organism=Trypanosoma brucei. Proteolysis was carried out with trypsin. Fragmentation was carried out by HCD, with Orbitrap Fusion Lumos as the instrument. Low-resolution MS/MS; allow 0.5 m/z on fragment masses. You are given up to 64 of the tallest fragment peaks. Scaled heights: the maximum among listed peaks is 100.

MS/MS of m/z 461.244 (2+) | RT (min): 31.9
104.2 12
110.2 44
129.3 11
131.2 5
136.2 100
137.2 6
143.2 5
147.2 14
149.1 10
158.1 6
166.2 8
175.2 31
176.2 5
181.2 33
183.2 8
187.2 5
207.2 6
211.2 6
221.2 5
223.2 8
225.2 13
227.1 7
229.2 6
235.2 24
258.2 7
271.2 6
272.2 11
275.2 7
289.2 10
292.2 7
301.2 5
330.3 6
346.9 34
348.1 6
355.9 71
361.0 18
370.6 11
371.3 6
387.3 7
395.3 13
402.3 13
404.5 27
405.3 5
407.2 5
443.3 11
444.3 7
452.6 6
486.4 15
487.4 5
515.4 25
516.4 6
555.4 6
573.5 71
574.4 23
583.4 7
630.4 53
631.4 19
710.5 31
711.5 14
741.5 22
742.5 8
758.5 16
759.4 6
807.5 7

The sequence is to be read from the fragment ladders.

Precursor at m/z 461.244 and 2+, hence neutral mass 920.473 Da.

y ions, from the C-terminus, starting at water plus a proton (19.018):
y1 175.2: +156.2 = R
y2 289.2: +114.0 = N
y3 402.3: +113.1 = L/I
y4 515.4: +113.1 = L/I
y5 630.4: +115.0 = D
y6 758.5: +128.1 = K/Q
From the final y ion to the whole peptide (MH+): 163.0 = Y

We read the b series from the N-terminus, starting from a proton (1.007):
b2 292.2: +291.2 = a gap (could be C(+57.02) + M, or K/Q + Y, in either order)
b3 407.2: +115.0 = D

Spectrum assigned to YQDLINR (calc. 920.472 Da). Note that the steps do not separate L from I or K from Q.

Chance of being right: 99%
Interpreted peaks:
| m/z | ion |
|---|---|
| 175.2 | y1 |
| 289.2 | y2 |
| 402.3 | y3 |
| 515.4 | y4 |
| 258.2 | y4++ |
| 630.4 | y5 |
| 758.5 | y6 |
| 292.2 | b2 |
| 407.2 | b3 |
| 158.1 | y1-NH3 |
| 271.2 | y2-H2O |
| 272.2 | y2-NH3 |
| 741.5 | y6-NH3 |
| 275.2 | b2-NH3 |
| 516.4 | y4 isotope |
| 631.4 | y5 isotope |
| 742.5 | y6-NH3 isotope |
| 759.4 | y6 isotope |